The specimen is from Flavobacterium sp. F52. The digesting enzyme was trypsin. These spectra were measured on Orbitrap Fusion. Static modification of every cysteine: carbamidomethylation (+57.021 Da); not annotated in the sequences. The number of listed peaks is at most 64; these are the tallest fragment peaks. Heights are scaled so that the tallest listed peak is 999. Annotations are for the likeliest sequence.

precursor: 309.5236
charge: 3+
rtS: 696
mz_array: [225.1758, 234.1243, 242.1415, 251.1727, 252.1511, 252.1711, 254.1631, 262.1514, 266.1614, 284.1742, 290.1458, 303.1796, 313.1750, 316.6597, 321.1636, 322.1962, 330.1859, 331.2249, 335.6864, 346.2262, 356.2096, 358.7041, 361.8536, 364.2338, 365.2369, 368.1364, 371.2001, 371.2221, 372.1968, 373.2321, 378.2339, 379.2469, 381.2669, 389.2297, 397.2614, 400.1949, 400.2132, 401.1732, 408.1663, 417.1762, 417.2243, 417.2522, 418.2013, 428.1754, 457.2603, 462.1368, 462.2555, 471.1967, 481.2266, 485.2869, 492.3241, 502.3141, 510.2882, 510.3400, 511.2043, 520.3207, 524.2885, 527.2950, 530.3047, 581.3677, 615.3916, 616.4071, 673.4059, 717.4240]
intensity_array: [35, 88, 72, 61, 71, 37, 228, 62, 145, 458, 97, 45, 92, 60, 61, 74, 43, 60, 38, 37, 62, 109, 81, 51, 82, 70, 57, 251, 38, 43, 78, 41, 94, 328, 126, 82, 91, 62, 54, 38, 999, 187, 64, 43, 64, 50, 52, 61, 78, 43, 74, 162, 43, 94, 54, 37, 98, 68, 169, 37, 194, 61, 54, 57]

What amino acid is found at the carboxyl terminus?
K = lysine.

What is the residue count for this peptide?
7 residues long.

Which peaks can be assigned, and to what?
b3 417.22 | y2 284.17 | a3 389.23 | b2 254.16 | b4 530.30 | a4 502.31 | y2-H2O 266.16 | y3 397.26 | y4 510.34 | b3-NH3 400.19 | b5++ 322.20 | internal-YIIH 527.30 | y5 673.41 | internal-IIH 364.23 | y3-H2O 379.25

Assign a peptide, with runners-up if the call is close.
RPYIIHK
Confidence: 95%
Competing matches: none

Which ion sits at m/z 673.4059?
For m/z 673.4059, the assignment is y5: the last 5 residues (YIIHK), charge 1+.